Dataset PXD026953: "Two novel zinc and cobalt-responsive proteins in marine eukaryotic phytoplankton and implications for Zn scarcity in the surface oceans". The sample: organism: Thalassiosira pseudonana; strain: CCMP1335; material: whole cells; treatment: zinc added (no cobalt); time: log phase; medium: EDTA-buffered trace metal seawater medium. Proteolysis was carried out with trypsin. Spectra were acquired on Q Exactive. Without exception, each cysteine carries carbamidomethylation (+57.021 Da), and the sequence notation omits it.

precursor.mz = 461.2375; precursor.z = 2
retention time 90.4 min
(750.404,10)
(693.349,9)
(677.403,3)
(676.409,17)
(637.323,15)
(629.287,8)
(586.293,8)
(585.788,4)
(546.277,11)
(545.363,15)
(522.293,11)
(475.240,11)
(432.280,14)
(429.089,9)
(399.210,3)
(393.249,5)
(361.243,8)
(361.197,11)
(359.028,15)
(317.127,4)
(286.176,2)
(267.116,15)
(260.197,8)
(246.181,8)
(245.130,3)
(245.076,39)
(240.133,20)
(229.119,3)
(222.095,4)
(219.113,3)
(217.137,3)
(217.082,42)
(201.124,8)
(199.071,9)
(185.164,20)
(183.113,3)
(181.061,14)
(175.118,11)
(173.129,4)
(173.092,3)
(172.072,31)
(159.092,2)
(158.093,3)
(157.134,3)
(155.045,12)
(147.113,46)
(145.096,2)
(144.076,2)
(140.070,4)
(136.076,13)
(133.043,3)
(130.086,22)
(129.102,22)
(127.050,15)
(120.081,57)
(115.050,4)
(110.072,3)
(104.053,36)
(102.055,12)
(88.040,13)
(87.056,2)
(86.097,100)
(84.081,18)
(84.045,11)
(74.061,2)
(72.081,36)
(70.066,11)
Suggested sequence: GNLDEFVK
Estimated confidence: 99%
PTMs: none | Explained intensity: 48% | Stretches of unproven order: G1-N2
Fragment matches:
y1: 147.113
y2: 246.181
y3: 393.249
y4: 522.293
y5: 637.323
y6: 750.404
b2: 172.072
y1-H2O: 129.102
y1-NH3: 130.086
b2-NH3: 155.045
a2: 144.076
immonium V: 72.081
immonium E-H2O: 84.045
immonium K-NH3: 84.081
immonium L/I: 86.097
immonium N: 87.056
immonium D: 88.040
immonium E: 102.055
immonium F: 120.081
Probable co-eluting peptide: DEMLATLK/2 at m/z 460.74, with b2 245.076, y2 260.197, y3 361.243, y4 432.280, y5 545.363, y6 676.409